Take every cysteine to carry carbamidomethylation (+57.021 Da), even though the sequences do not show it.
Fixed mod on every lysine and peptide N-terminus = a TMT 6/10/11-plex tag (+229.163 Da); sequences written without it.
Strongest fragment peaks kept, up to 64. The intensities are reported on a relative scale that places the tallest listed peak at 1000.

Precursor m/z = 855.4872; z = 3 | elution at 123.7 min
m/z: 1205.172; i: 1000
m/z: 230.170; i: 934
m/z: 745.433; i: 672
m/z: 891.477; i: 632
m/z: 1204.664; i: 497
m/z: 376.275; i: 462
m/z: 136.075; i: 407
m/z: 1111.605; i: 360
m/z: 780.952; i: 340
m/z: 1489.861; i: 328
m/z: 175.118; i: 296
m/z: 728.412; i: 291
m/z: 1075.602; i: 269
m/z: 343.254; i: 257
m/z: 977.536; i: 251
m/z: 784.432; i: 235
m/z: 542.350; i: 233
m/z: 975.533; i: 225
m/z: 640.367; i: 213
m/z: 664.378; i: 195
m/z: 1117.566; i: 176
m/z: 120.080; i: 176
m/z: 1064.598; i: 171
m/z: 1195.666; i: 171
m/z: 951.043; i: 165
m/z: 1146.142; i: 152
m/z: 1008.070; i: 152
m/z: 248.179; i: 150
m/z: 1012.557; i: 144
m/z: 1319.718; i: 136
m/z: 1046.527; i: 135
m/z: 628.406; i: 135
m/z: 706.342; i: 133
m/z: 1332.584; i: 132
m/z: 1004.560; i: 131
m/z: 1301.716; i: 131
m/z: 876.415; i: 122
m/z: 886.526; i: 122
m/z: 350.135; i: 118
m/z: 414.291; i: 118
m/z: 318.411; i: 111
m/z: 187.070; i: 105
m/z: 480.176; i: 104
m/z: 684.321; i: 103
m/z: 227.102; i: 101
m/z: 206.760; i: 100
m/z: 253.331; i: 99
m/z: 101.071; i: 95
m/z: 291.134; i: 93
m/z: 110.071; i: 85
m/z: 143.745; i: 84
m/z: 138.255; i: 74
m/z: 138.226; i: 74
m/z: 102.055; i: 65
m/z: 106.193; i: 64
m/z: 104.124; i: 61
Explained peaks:
y1+ +R 175.118
y5+ 664.378
y10+ 1489.861
y10++ 745.433
y11++ +A 780.952
y17++ 1111.605
b1+ +L 343.254
b2+ +A 414.291
b3+ +Q 542.350
b5+ +GE 728.412
b6+ +Y 891.477
b7+ +I 1004.560
b8+ +A 1075.602
b12++ 886.526
b13++ +E 951.043
b14++ +N 1008.070
b15++ +I 1064.598
b16++ +Y 1146.142
b17++ +V 1195.666
internal GE 187.070
internal PE 227.102
internal GEY 350.135
imm(Q) 101.071
imm(E) 102.055
imm(Y) 136.075
intact tag 230.170
ID: LAQGEYIAPEKIENIYVR (confidence 99%)
Modifications: only the fixed ones
Elemental formula: C112[13C]8H192N26[15N]2O33
Theoretical neutral mass: 2563.4416 Da
Precursor error: -0.7 ppm
Bond coverage: 13 of 17
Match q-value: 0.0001
Source protein: Long-chain-fatty-acid--CoA ligase (ACSL1, A0ABI7X0R7)
Residues whose order the peaks leave open: G4-E5, P9-I12

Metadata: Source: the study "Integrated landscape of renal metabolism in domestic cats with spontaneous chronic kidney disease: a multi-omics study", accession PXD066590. Species: Felis catus. The enzyme used for digestion was trypsin. The instrument used was Orbitrap Fusion Lumos.